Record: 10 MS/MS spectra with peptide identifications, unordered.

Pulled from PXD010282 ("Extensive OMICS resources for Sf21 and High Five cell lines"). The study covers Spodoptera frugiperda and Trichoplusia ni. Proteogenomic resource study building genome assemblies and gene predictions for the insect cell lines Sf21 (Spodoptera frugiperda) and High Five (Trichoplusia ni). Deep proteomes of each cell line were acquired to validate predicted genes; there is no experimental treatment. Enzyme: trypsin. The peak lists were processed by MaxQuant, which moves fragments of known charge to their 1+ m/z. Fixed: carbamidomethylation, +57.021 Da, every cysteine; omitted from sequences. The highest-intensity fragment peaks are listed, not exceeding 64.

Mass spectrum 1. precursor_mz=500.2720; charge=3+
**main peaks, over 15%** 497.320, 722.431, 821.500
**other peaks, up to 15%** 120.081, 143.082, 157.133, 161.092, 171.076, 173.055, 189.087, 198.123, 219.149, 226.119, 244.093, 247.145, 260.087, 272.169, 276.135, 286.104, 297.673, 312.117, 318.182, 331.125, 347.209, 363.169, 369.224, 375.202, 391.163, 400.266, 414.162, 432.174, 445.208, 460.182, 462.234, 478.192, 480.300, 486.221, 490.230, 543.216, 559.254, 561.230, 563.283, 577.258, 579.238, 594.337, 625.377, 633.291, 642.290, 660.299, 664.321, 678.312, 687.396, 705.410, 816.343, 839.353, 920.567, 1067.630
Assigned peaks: Imm-F (120.081); a2 (161.092); b2-H2O (171.076); int DG (173.055); b2 (189.087); int PQ-CO (198.123); int FV-CO (219.149); int PQ (226.119); int DGA (244.093); int FV (247.145); int SDG (260.087); int GAF (276.135); b3-H2O (286.104); int AFV (318.182); int SDGA (331.125); int GAFV (375.202); int DGAF (391.163); y3 (400.266); b5-H2O (414.162); b5 (432.174); y4 (497.320); b6-H2O (561.230); b6 (579.238); y5 (625.377); b7-H2O (660.299); b7 (678.312); y6-NH3 (705.410); y6 (722.431); y7 (821.500); y8 (920.567); y9 (1067.630)
What it could be:
1) TSDGAFVVPQPPRK: 99%
Matched intensity: 83% | Backbone bonds with an ion: 8 of 13

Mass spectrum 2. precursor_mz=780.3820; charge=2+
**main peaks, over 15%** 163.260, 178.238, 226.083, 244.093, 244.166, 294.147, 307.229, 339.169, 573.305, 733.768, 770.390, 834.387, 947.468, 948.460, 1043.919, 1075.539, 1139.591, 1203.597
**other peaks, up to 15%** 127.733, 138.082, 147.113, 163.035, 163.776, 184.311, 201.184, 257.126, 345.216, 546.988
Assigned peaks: y1 (147.113); b2-H2O (226.083); b2 (244.093); y2 (244.166); int QQ (257.126); b3-H2O (339.169); y3 (345.216); y5 (573.305); y7-CH4SO (770.390); y7 (834.387); y8 (947.468); y9 (1075.539); y10-CH4SO (1139.591); y10 (1203.597)
What it could be:
1) ENIQQINM[+15.9949]PMTPK: 99%
Matched intensity: 70% | Backbone bonds with an ion: 9 of 12

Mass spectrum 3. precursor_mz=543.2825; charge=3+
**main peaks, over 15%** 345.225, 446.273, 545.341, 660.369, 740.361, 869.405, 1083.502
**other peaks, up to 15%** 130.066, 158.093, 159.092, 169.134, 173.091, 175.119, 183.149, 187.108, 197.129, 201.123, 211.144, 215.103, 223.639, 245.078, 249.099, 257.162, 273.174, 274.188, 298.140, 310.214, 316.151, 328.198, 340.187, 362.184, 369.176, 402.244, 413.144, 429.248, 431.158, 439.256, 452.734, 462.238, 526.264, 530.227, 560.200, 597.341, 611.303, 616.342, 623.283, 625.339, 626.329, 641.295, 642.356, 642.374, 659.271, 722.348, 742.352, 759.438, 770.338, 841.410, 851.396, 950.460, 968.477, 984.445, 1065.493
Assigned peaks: y1-NH3 (158.093); Imm-W (159.092); a2 (169.134); int TA (173.091); y1 (175.119); int PI-CO (183.149); int VD-CO (187.108); b2 (197.129); int VT (201.123); int PI (211.144); int VD (215.103); y4++ (223.639); int DE (245.078); y2-NH3 (257.162); y5++ (273.174); y2 (274.188); int DVT-H2O (298.140); b3 (310.214); int DVT (316.151); y3-NH3 (328.198); int PIE (340.187); y3 (345.225); int EWD-H2O (413.144); y4-NH3 (429.248); int EWD (431.158); b4 (439.256); y4 (446.273); int PIEW (526.264); int WDEV (530.227); y5 (545.341); int EWDE (560.200); a5 (597.341); b5 (625.339); int PIEWD (641.295); y6-H2O (642.356); y6 (660.369); b6-H2O (722.348); b6 (740.361); y7 (759.438); int PIEWDE (770.338); a7 (841.410); b7-H2O (851.396); b7 (869.405); b8-H2O (950.460); b8 (968.477); b9-H2O (1065.493); b9 (1083.502)
What it could be:
1) VPIEWDEVDVTAVR: 98%
Matched intensity: 94% | Backbone bonds with an ion: 12 of 13

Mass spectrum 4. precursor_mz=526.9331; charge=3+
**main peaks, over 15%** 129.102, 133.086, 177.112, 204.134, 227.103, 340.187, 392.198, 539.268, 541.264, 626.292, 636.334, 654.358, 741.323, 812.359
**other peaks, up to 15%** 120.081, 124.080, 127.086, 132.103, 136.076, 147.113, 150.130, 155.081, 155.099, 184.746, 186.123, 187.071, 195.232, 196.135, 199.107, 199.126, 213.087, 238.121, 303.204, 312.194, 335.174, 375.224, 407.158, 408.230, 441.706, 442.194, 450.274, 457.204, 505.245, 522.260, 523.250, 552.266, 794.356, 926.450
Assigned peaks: Imm-F (120.081); a2 (127.086); y1-H2O (129.102); y1 (147.113); b2 (155.081); y2-H2O (186.123); int AD (187.071); int PT (199.107); y2 (204.134); b3-H2O (238.121); y3 (335.174); y4 (392.198); int DSFG (407.158); b5-H2O (408.230); b6-H2O (523.250); y5 (539.268); b6 (541.264); y6 (626.292); b7-H2O (636.334); b7 (654.358); y7 (741.323); y8-H2O (794.356); y8 (812.359)
What it could be:
1) GPTVADLLADSFGMGK: 99%
Matched intensity: 66% | Backbone bonds with an ion: 11 of 15

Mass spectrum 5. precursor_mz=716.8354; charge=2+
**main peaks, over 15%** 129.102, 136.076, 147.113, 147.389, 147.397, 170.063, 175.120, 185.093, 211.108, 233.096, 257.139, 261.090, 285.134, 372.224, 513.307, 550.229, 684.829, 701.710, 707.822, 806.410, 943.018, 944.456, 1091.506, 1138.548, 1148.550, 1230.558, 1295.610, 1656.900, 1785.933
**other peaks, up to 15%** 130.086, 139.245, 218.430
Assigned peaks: Imm-Y (136.076); y1 (175.120); a2 (257.139); b2 (285.134); precursor-H2O++ (707.822); y8 (944.456); y9 (1091.506); y10 (1148.550); y11 (1295.610)
What it could be:
1) HFGFGSVEAYYR: 90%
Matched intensity: 36% | Backbone bonds with an ion: 5 of 11

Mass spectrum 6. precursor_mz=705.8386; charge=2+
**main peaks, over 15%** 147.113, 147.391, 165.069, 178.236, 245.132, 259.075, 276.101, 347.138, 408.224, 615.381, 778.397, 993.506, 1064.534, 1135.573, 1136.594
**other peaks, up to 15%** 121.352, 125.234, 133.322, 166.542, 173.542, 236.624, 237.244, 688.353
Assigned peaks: y1 (147.113); b2-NH3 (259.075); b2 (276.101); b3 (347.138); y4 (408.224); y9 (993.506); y10 (1064.534); y11 (1135.573)
What it could be:
1) M[+15.9949]QAASQQEIGGFK: 99%
Matched intensity: 61% | Backbone bonds with an ion: 5 of 12

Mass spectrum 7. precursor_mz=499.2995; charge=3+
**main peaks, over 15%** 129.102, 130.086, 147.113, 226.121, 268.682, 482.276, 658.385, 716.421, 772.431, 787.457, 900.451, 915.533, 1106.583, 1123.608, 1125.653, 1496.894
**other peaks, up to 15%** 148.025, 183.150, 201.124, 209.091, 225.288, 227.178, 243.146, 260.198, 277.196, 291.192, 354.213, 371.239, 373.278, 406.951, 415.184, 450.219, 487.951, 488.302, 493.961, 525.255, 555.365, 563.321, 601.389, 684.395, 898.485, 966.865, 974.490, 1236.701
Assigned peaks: y1-H2O (129.102); y1-NH3 (130.086); y1 (147.113); b2-NH3 (226.121); int II (227.178); b2 (243.146); y2 (260.198); b5++ (291.192); b3-NH3 (354.213); b3 (371.239); y3 (373.278); int ADLD (415.184); y4 (488.302); y10++ (563.321); y5 (601.389); y12++ (684.395); y6 (716.421); y7 (787.457); y8-NH3 (898.485); b10-NH3 (1106.583); b10 (1123.608); y10 (1125.653); b11 (1236.701)
What it could be:
1) KNKPIQADLDIIK: 99%
Matched intensity: 65% | Backbone bonds with an ion: 11 of 12

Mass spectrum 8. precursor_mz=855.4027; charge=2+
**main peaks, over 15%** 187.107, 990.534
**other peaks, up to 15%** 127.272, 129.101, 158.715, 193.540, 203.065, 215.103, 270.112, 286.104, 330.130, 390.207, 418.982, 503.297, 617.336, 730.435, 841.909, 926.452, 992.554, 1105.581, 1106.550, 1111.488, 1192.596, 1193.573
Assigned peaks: a2 (187.107); int DS (203.065); b2 (215.103); b3 (330.130); y3 (390.207); y4 (503.297); y5 (617.336); y6 (730.435); y8 (990.534); y9 (1105.581); y10 (1192.596)
What it could be:
1) DVDSTSDPYLNIQSR: 99%
Matched intensity: 79% | Backbone bonds with an ion: 9 of 14

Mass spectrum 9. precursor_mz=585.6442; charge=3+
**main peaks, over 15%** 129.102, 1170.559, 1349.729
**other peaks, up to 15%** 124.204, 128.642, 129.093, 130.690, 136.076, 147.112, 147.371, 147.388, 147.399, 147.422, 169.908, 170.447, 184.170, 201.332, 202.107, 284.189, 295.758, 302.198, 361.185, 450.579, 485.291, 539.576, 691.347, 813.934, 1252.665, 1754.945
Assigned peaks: y1-H2O (129.102); Imm-Y (136.076); y1 (147.112); y12+++ (450.579); b12++ (691.347); y11 (1252.665); y12 (1349.729)
What it could be:
1) KYNPPPDRPTTNLNK: 90%
Matched intensity: 32% | Backbone bonds with an ion: 4 of 14

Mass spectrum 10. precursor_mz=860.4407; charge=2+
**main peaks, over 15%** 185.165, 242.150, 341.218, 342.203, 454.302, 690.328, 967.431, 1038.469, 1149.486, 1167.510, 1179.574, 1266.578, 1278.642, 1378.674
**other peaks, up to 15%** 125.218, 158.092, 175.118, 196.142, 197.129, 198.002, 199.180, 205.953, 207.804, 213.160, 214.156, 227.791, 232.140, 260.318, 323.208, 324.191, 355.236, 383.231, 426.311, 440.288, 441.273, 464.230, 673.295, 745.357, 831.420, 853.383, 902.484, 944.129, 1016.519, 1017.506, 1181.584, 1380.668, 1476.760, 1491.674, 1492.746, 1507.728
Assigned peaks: y1-NH3 (158.092); y1 (175.118); a2 (185.165); b2 (213.160); int IQ-CO (214.156); y2 (232.140); int IQ (242.150); b3-H2O (323.208); b3-NH3 (324.191); b3 (341.218); int LVE (342.203); int IQL (355.236); a4 (426.311); b4 (454.302); y4 (464.230); y6-NH3 (673.295); y6 (690.328); y13-H2O++ (745.357); y7 (853.383); y8 (967.431); y9 (1038.469); y10-H2O (1149.486); y10 (1167.510); y11 (1266.578); y13 (1507.728)
What it could be:
1) VIQLVEANYPETMGR: 99%
Matched intensity: 78% | Backbone bonds with an ion: 11 of 14